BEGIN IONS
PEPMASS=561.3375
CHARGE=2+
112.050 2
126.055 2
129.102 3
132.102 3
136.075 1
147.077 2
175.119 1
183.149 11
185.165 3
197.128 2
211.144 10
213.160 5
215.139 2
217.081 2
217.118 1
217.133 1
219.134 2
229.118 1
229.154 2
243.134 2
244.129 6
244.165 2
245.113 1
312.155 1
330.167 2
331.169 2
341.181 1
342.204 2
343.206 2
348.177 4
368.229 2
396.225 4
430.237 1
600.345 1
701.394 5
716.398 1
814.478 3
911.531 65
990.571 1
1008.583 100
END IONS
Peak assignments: none
Proposed peptides: no reliable match
Observed mass: 1120.660 Da

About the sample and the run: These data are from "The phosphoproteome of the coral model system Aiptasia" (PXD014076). Sample organism: Exaiptasia diaphana. Proteolysis: trypsin. Note that fragments of known charge are reported as if singly charged.